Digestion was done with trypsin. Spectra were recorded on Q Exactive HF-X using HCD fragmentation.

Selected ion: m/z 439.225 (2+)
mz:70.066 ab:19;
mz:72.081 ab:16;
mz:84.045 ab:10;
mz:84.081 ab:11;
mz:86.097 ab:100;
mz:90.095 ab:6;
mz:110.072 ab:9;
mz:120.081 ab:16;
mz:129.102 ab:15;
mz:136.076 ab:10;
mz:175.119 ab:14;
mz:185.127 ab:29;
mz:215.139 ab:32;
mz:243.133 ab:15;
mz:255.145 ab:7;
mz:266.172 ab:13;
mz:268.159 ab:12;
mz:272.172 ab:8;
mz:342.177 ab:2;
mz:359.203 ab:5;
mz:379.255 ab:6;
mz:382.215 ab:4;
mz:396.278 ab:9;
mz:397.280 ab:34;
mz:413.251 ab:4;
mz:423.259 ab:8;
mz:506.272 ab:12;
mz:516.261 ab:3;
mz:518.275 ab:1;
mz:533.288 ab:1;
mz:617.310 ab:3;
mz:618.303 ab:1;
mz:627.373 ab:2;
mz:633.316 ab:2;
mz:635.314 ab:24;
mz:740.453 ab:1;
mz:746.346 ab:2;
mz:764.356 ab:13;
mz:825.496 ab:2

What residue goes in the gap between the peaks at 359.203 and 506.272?
Taking the difference yields 147.069, in agreement with phenylalanine (F), residue mass 147.068.

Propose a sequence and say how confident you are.
IEEFSPR
How sure: confident

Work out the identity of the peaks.
70.066	immonium P
84.045	immonium E-H2O
86.097	immonium L/I
120.081	immonium F
175.119	y1
215.139	a2
243.133	b2
255.145	y2-NH3
272.172	y2
342.177	y3-NH3
359.203	y3
506.272	y4
635.314	y5
746.346	y6-H2O
764.356	y6

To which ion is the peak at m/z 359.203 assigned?
It is y3 at m/z 359.203: the last 3 residues (SPR), charge 1+.